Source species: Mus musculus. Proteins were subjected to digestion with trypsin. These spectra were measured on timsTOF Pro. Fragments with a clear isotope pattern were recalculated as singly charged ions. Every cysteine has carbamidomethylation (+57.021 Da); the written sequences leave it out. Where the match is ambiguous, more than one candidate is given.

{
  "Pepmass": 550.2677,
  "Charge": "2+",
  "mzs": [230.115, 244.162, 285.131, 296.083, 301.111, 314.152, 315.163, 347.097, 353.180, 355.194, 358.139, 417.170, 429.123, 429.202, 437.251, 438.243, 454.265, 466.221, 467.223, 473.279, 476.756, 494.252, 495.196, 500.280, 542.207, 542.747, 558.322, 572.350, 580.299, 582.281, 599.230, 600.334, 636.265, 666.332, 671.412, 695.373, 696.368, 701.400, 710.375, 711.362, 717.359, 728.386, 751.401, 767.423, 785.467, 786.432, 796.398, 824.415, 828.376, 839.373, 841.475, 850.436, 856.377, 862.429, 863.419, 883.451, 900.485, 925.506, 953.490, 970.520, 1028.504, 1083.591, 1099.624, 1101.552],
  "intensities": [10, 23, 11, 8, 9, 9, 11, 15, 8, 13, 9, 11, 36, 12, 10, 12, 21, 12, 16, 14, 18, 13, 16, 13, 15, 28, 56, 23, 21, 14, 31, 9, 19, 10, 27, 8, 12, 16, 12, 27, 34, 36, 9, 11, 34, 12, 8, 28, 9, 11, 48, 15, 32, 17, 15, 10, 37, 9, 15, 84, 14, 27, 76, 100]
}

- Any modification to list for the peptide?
  Yes. To be listed: cyclisation to pyroglutamate on the N-terminus.

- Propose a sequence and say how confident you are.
  [-17.0265]-QDSDLGKEPK, 0.95

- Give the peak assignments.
  244.162 (y2), 296.083 (b3-H2O), 355.194 (y3-H2O), 429.123 (b4), 542.207 (b5), 558.322 (y5), 599.230 (b6), 671.412 (y6), 786.432 (y7), 828.376 (a8), 856.377 (b8)